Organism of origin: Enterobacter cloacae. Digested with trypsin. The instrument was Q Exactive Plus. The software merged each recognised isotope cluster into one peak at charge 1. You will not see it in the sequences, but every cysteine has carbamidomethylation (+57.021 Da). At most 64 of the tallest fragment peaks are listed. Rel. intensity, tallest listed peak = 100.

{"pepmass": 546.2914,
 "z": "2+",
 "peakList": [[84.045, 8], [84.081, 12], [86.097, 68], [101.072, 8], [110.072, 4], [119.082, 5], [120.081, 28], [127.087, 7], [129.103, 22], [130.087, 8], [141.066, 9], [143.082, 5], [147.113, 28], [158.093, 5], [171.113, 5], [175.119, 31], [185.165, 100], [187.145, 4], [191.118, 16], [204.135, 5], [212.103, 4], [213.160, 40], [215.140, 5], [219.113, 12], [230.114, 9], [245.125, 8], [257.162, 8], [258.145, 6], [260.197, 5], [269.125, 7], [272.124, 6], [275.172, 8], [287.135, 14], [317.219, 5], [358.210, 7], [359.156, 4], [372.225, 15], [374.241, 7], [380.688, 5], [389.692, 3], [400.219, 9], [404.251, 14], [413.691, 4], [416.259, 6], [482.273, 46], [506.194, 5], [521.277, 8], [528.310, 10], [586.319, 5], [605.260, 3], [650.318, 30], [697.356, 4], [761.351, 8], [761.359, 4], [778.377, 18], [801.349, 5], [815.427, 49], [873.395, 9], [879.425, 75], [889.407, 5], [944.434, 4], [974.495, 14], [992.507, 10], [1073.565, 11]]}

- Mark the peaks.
  imm(E-H2O) = 84.045 | imm(K-NH3) = 84.081 | imm(L/I) = 86.097 | imm(Q) = 101.072 | y1-H2O = 129.103 | y1-NH3 = 130.087 | y1 = 147.113 | a2 = 185.165 | internal LT-CO = 187.145 | internal TQ-H2O = 212.103 | b2 = 213.160 | internal LT = 215.140 | internal TQ = 230.114 | y2-H2O = 257.162 | y2-NH3 = 258.145 | y2 = 275.172 | internal TQE = 359.156 | y3 = 374.241 | y6-H2O^2 = 380.688 | y6^2 = 389.692 | internal TQEM(ox) = 506.194 | y4 = 521.277 | y5-CH4SO = 586.319 | y5 = 650.318 | y6-NH3 = 761.351 | y6 = 778.377 | y7-CH4SO = 815.427 | y7 = 879.425 | y8-H2O = 974.495 | y8 = 992.507

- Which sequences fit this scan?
  VLTQEM(ox)VQK
Conf.: 99%
Other contenders: none

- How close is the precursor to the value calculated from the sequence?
  The calculated m/z comes out at 546.2919, for an error of -0.9 ppm.

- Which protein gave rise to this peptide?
  NADP-dependent malic enzyme (TUM16652_17440, A0ABD0BNR8), residues 268 to 276.

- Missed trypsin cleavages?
  None.